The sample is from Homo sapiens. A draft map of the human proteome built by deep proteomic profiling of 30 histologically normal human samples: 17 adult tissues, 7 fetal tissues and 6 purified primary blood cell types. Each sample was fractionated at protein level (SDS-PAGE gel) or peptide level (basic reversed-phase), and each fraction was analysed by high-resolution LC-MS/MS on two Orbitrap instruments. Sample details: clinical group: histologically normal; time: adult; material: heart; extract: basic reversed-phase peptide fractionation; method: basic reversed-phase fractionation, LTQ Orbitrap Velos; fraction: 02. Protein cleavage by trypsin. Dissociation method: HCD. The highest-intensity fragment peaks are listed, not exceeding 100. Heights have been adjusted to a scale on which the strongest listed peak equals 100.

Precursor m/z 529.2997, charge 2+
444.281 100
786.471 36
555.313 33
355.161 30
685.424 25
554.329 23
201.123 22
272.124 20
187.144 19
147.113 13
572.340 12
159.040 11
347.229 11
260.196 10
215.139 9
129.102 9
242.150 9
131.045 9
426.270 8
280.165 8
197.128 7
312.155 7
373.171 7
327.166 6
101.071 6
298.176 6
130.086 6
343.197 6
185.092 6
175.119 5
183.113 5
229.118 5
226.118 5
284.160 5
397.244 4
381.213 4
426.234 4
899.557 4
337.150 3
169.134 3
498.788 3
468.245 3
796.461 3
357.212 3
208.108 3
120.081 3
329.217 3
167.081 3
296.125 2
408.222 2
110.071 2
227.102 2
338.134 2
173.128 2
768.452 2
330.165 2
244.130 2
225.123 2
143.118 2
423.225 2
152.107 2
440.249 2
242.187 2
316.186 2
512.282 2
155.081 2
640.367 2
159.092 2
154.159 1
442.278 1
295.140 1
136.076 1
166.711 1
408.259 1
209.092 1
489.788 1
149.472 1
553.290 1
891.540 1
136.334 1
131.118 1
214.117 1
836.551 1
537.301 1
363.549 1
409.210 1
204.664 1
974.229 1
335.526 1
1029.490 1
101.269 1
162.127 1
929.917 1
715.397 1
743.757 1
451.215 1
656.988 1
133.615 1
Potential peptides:
1. (carb)-DLTIQPSLK (confidence 99%)
Mods: carbamylation on the N-terminus | Elemental formula: C46H80N12O16 | Monoisotopic mass: 1056.5815 Da | Mass error: +3.1 ppm | Cleavages seen: 8 of 8 | Source protein: Titin (TTN, Q8WZ42) | Taxon: Homo sapiens | Residues whose order the peaks leave open: none
Assignments: 444.28 [y4], 786.47 [y7], 555.31 [y5-17], 355.16 [b3-18], 685.42 [y6], 554.33 [y5-18], 201.12 [internal-SL], 272.12 [b2], 187.14 [internal-LT-28], 147.11 [y1], 572.34 [y5], 159.04 [b1], 347.23 [y3], 260.20 [y2], 215.14 [internal-LT], 129.10 [y1-18], 242.15 [internal-IQ], 131.05 [a1], 426.27 [y4-18], 280.17 [internal-PSL-18], 197.13 [internal-LT-18], 373.17 [b3], 101.07 [imm. Q], 298.18 [internal-PSL], 130.09 [y1-17], 343.20 [internal-TIQ], 185.09 [internal-PS], 183.11 [internal-SL-18], 226.12 [internal-QP], 426.23 [internal-IQPS], 899.56 [y8], 468.25 [b4-18], 329.22 [y3-18], 167.08 [internal-PS-18], 173.13 [internal-SL-28], 244.13 [a2], 440.25 [internal-TIQP], 242.19 [y2-18]